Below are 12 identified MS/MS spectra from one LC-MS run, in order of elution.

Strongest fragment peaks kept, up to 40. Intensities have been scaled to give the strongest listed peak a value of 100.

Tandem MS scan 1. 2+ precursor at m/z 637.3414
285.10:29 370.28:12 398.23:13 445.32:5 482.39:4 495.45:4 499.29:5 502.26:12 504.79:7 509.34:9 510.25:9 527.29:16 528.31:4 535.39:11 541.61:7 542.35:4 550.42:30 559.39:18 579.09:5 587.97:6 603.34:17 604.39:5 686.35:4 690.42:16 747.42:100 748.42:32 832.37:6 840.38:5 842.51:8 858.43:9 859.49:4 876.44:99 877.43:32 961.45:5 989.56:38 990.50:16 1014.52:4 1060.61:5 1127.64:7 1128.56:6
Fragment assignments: 445.32 [y(4)]; 502.26 [y(5) +G]; 603.34 [y(6) +T]; 690.42 [y(7) +S]; 747.42 [y(8) +G]; 876.44 [y(9) +E]; 989.56 [y(10) +I]; 495.45 [y(10)++]; 559.39 [y(11)++ +Q]; 587.97 [y(12)++ +G]; 285.10 [b(3) +VGQ]; 398.23 [b(4) +I]; 527.29 [b(5) +E]; 1014.52 [b(11)]; 1127.64 [b(12) +I]; 858.43 [y(9)-H2O]; 550.42 [y(11)-H2O++]; 509.34 [b(5)-H2O]; 370.28 [a(4)]; 499.29 [a(5)]; 528.31 [b(5) isotope]; 604.39 [y(6) isotope]; 748.42 [y(8) isotope]; 877.43 [y(9) isotope]; 990.50 [y(10) isotope]; 1128.56 [b(12) isotope]
Ranked matches:
- VGQIEGSTGNAIK (high, 99%)

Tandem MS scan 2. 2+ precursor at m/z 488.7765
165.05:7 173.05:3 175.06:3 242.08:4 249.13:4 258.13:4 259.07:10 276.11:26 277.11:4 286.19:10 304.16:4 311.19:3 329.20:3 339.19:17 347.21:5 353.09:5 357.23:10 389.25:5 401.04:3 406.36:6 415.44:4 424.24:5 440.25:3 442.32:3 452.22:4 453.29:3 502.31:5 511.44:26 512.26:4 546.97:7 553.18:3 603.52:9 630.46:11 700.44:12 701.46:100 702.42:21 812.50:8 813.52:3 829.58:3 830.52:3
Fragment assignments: 389.25 [y(3) +IEK]; 502.31 [y(4) +I]; 630.46 [y(5) +Q]; 701.46 [y(6) +A]; 829.58 [y(7) +Q]; 415.44 [y(7)++]; 347.21 [b(3) +FQA]; 329.20 [b(3)-H2O]; 259.07 [b(2)-NH3 or y(2)-NH3]; 276.11 [b(2) or y(2)]; 702.42 [y(6) isotope]
Ranked matches:
- FQAQIIEK (high, 99%)

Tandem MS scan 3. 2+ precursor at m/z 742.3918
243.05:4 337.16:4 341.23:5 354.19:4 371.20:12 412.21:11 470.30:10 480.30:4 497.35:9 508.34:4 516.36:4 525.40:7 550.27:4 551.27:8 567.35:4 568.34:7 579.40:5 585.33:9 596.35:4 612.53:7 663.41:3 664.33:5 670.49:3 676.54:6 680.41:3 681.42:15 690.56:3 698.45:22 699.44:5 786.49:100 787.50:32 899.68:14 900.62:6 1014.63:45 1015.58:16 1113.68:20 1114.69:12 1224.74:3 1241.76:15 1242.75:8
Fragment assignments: 786.49 [y(7)]; 899.68 [y(8) +I]; 1014.63 [y(9) +D]; 1113.68 [y(10) +V]; 1241.76 [y(11) +Q]; 243.05 [b(2) +NQ]; 371.20 [b(3) +Q]; 470.30 [b(4) +V]; 585.33 [b(5) +D]; 698.45 [b(6) +I]; 1224.74 [y(11)-NH3]; 612.53 [y(11)-H2O++]; 676.54 [y(12)-H2O++]; 354.19 [b(3)-NH3]; 567.35 [b(5)-H2O]; 568.34 [b(5)-NH3]; 680.41 [b(6)-H2O]; 681.42 [b(6)-NH3]; 670.49 [a(6)]; 699.44 [b(6) isotope]; 787.50 [y(7) isotope]; 900.62 [y(8) isotope]; 1015.58 [y(9) isotope]; 1114.69 [y(10) isotope]; 1242.75 [y(11) isotope]
Ranked matches:
- NQQVDIPQEALTK (fairly high, 90%)

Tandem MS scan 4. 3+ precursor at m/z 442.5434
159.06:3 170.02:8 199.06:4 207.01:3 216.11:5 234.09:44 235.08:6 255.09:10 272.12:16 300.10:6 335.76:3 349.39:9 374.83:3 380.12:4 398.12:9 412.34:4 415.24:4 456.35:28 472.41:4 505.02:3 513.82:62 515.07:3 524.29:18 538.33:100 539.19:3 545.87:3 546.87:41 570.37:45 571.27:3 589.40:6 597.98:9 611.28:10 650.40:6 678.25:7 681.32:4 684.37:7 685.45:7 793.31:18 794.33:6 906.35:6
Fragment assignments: 234.09 [y(2) +SK]; 611.28 [y(5) +YVD]; 456.35 [y(7)++ +YH]; 513.82 [y(8)++ +D]; 570.37 [y(9)++ +I]; 300.10 [b(2) +WI]; 415.24 [b(3) +D]; 546.87 [b(8)++]; 216.11 [y(2)-H2O]; 398.12 [b(3)-NH3]; 272.12 [a(2)]; 349.39 [b(5)-H2O++ or y(3)]
Ranked matches:
- WIDYHYVDSK (high, 99%)

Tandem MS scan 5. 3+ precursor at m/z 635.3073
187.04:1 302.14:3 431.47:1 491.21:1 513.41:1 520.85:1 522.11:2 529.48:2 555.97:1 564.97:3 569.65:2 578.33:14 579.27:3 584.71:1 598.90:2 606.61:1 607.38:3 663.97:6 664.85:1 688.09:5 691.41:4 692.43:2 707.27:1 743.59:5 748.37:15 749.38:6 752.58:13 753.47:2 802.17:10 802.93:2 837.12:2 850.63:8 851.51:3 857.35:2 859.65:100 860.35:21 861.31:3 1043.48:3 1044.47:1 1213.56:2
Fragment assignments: 491.21 [y(4)]; 578.33 [y(5) +S]; 691.41 [y(6) +I]; 748.37 [y(7) +G]; 688.09 [y(12)++]; 752.58 [y(13)++ +E]; 802.17 [y(14)++ +V]; 859.65 [y(15)++ +D]; 302.14 [b(3) +SVD]; 1043.48 [b(9)]; 1213.56 [b(11) +IG]; 607.38 [b(11)++]; 663.97 [b(12)++ +I]; 743.59 [y(13)-H2O++]; 850.63 [y(15)-H2O++]; 579.27 [y(5) isotope]; 692.43 [y(6) isotope]; 749.38 [y(7) isotope]; 1044.47 [b(9) isotope]
Ranked matches:
- SVDVENHFDIGISNTEK (high, 99%)

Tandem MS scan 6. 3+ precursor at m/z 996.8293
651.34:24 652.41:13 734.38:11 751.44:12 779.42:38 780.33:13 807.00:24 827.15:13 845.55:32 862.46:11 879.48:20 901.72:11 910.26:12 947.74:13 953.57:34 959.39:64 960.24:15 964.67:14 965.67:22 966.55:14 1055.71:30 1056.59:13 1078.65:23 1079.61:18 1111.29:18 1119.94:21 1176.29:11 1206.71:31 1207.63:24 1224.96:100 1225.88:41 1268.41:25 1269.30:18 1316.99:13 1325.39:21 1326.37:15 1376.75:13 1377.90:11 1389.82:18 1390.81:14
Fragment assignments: 651.34 [y(5)]; 779.42 [y(6) +K]; 1078.65 [y(9) +SPD]; 1206.71 [y(11) +GA]; 1376.75 [y(13) +GL]; 910.26 [y(17)++]; 1055.71 [y(19)++ +YQ]; 1119.94 [y(20)++ +Q]; 1176.29 [y(21)++ +I]; 1224.96 [y(22)++ +P]; 1268.41 [y(23)++ +S]; 1325.39 [y(24)++ +N]; 1389.82 [y(25)++ +E]; 959.39 [y(26)+++ +P]; 751.44 [b(7)]; 879.48 [b(8) +Q]; 807.00 [b(14)++]; 734.38 [b(7)-NH3]; 862.46 [b(8)-NH3]; 652.41 [y(5) isotope]; 780.33 [y(6) isotope]; 1079.61 [y(9) isotope]; 1207.63 [y(11) isotope]; 1377.90 [y(13) isotope]
Ranked matches:
- LPENSPIQYQQENAGLGASPDKPYMIK (high, 99%)

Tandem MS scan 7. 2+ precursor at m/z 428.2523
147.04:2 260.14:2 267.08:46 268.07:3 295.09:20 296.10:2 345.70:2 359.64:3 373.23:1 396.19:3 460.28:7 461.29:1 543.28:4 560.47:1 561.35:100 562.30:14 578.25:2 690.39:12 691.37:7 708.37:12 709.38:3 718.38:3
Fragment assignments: 147.04 [y(1) +K]; 260.14 [y(2) +L]; 373.23 [y(3) +I]; 460.28 [y(4) +S]; 561.35 [y(5) +T]; 708.37 [y(6) +F]; 295.09 [b(2) +FF]; 396.19 [b(3) +T]; 709.38 [b(6) +SIL]; 543.28 [y(5)-H2O]; 690.39 [y(6)-H2O]; 345.70 [y(6)-H2O++]; 578.25 [b(5)-H2O]; 267.08 [a(2)]; 461.29 [y(4) isotope]; 562.30 [y(5) isotope]
Ranked matches:
- FFTSILK (high, 99%)

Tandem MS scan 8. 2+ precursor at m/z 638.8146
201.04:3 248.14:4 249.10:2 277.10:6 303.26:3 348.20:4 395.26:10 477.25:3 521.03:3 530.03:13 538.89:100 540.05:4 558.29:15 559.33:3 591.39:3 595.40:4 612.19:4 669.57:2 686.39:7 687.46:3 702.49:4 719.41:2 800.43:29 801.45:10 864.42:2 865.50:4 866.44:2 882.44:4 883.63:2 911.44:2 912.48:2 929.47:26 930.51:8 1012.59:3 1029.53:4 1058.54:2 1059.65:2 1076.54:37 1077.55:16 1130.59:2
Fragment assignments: 248.14 [y(2) +TK]; 395.26 [y(3) +F]; 558.29 [y(4) +Y]; 686.39 [y(5) +Q]; 800.43 [y(6) +N]; 929.47 [y(7) +E]; 1076.54 [y(8) +F]; 538.89 [y(8)++]; 595.40 [y(9)++ +L]; 201.04 [b(2) +SL]; 348.20 [b(3) +F]; 477.25 [b(4) +E]; 591.39 [b(5) +N]; 719.41 [b(6) +Q]; 882.44 [b(7) +Y]; 1029.53 [b(8) +F]; 1130.59 [b(9) +T]; 911.44 [y(7)-H2O]; 912.48 [y(7)-NH3]; 1058.54 [y(8)-H2O]; 530.03 [y(8)-H2O++]; 702.49 [b(6)-NH3]; 864.42 [b(7)-H2O]; 865.50 [b(7)-NH3]; 1012.59 [b(8)-NH3]; 559.33 [y(4) isotope]; 687.46 [y(5) isotope]; 801.45 [y(6) isotope]; 866.44 [b(7)-NH3 isotope]; 883.63 [b(7) isotope]; 930.51 [y(7) isotope]; 1077.55 [y(8) isotope]
Ranked matches:
- SLFENQYFTK (high, 99%)

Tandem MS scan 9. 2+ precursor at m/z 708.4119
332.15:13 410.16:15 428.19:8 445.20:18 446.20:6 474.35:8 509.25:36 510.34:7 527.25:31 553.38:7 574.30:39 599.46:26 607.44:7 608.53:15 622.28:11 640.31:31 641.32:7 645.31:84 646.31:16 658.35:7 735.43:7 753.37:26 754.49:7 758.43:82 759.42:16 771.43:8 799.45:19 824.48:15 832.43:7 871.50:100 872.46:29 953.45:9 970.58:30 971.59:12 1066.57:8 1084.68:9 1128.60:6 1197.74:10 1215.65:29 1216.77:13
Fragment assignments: 332.15 [y(3) +GQK]; 445.20 [y(4) +L]; 574.30 [y(5) +E]; 645.31 [y(6) +A]; 758.43 [y(7) +L]; 871.50 [y(8) +I]; 970.58 [y(9) +V]; 1128.60 [y(11) +GT]; 1215.65 [y(12) +S]; 608.53 [y(12)++]; 446.20 [b(5)]; 658.35 [b(7) +VI]; 771.43 [b(8) +L]; 1084.68 [b(11) +AEL]; 1197.74 [y(12)-H2O]; 599.46 [y(12)-H2O++]; 527.25 [b(6)-H2O]; 640.31 [b(7)-H2O]; 753.37 [b(8)-H2O]; 824.48 [b(9)-H2O]; 1066.57 [b(11)-H2O]; 953.45 [b(10)-H2O or y(9)-NH3]; 641.32 [b(7)-H2O isotope]; 646.31 [y(6) isotope]; 754.49 [b(8)-H2O isotope]; 759.42 [y(7) isotope]; 872.46 [y(8) isotope]; 1216.77 [y(12) isotope]
Ranked matches:
- SISGTVILAELGQK (high, 99%)

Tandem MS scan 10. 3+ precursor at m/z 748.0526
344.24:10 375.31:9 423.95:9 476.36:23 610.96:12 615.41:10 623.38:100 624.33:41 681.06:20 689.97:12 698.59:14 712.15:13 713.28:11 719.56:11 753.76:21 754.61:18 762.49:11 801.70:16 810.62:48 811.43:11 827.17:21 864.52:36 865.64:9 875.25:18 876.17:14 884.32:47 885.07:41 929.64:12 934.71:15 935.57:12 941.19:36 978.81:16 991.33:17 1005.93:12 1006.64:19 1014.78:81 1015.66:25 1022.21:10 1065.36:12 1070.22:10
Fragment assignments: 375.31 [y(3) +ISR]; 476.36 [y(4) +T]; 623.38 [y(5) +F]; 864.52 [y(7) +QI]; 712.15 [y(12)++]; 762.49 [y(13)++ +T]; 827.17 [y(14)++ +E]; 941.19 [y(16)++ +LD]; 1014.78 [y(17)++ +F]; 1065.36 [y(18)++ +T]; 610.96 [b(10)++]; 689.97 [b(12)++ +SA]; 810.62 [b(14)++ +QI]; 934.71 [b(16)++ +FT]; 991.33 [b(17)++ +I]; 344.24 [b(3)-H2O]; 681.06 [b(12)-H2O++]; 719.56 [b(6) or y(6)-NH3]; 884.32 [y(15)++ or b(15)++]; 624.33 [y(5) isotope]; 865.64 [y(7) isotope]
Ranked matches:
- LTFLDETREDSAQIFTISR (high, 99%)

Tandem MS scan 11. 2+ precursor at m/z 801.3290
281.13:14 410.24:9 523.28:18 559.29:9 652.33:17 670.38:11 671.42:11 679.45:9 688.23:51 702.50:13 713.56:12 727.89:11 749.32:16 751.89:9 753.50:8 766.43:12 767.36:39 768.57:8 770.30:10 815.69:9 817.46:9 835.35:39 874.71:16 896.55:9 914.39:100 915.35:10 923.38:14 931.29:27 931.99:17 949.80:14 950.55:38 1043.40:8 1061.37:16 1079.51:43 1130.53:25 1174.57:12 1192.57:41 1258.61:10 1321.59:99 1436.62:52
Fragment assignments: 281.13 [y(2) +DF]; 410.24 [y(3) +E]; 523.28 [y(4) +L]; 652.33 [y(5) +E]; 767.36 [y(6) +D]; 914.39 [y(7) +F]; 1043.40 [y(8) +E]; 1130.53 [y(9) +S]; 1258.61 [y(10) +Q]; 559.29 [b(5)]; 688.23 [b(6) +E]; 835.35 [b(7) +F]; 950.55 [b(8) +D]; 1079.51 [b(9) +E]; 1192.57 [b(10) +L]; 1321.59 [b(11) +E]; 1436.62 [b(12) +D]; 749.32 [y(6)-H2O]; 670.38 [b(6)-H2O]; 817.46 [b(7)-H2O]; 1061.37 [b(9)-H2O]; 1174.57 [b(10)-H2O]; 915.35 [y(7) isotope]
Ranked matches:
- DIDQSEFDELEDF (high, 99%)

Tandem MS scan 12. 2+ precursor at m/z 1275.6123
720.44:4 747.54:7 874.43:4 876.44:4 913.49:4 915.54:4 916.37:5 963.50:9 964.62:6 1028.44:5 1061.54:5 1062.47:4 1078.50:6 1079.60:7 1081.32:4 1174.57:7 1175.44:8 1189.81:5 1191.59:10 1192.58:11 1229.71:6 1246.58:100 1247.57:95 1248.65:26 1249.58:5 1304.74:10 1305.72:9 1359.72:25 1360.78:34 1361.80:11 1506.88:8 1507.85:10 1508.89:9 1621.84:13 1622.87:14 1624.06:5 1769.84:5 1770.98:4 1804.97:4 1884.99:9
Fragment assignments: 747.54 [y(6)]; 876.44 [y(7) +E]; 963.50 [y(8) +S]; 1078.50 [y(9) +D]; 1246.58 [y(11) +PA]; 1359.72 [y(12) +L]; 1506.88 [y(13) +F]; 1621.84 [y(14) +D]; 1081.32 [y(18)++]; 1191.59 [b(9)]; 1304.74 [b(10) +L]; 1061.54 [y(9)-NH3]; 1229.71 [y(11)-NH3]; 1174.57 [b(9)-NH3]; 964.62 [y(8) isotope]; 1062.47 [y(9)-NH3 isotope]; 1247.57 [y(11) isotope]; 1305.72 [b(10) isotope]; 1622.87 [y(14) isotope]
Ranked matches:
- ILYNYDFDFLPADSEFLNPEK (fairly high, 90%)

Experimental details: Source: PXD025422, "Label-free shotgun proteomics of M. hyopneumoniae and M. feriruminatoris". Species in the dataset: Mesomycoplasma hyopneumoniae 232 and Mycoplasma feriruminatoris. The sample: strain: 232; material: cells; medium: Hayflick medium without glucose with 0.5% sodium pyruvate; time: 48 h growth. Digestion enzyme: trypsin. Instrument = LTQ Orbitrap Velos; fragmentation = CID. Low-resolution MS/MS; allow 0.5 m/z on fragment masses.